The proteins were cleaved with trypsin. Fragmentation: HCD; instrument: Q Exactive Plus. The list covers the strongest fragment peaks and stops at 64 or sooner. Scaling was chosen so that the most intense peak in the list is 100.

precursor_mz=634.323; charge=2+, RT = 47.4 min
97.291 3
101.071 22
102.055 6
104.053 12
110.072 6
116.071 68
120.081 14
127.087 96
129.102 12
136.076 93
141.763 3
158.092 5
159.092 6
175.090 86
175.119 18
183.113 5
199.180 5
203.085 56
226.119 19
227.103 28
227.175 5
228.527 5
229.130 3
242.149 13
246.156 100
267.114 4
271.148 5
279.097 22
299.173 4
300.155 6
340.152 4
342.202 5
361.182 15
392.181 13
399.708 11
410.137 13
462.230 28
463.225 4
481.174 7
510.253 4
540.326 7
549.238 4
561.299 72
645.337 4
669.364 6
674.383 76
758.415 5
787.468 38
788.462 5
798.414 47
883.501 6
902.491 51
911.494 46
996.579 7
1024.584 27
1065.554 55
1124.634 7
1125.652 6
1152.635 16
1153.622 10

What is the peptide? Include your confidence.
AMYDLLVTDAR - confident

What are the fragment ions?
175.119	y1
246.156	y2
361.182	y3
462.230	y4
561.299	y5
674.383	y6
787.468	y7
902.491	y8
1065.554	y9
203.085	b2
481.174	b4
158.092	y1-NH3
229.130	y2-NH3
175.090	a2
199.180	internal-LL-CO
227.175	internal-LL
279.097	internal-YD
342.202	internal-DLL
392.181	internal-YDL
410.137	internal-MYD
104.053	immonium M
136.076	immonium Y
Further peaks fit a co-eluting peptide: RAQALEELLQP, charge 2, m/z 634.35; its peaks: y1 116.071, b5 540.326, b6 669.364, b7 798.414, b8 911.494, b9 1024.584, b10 1152.635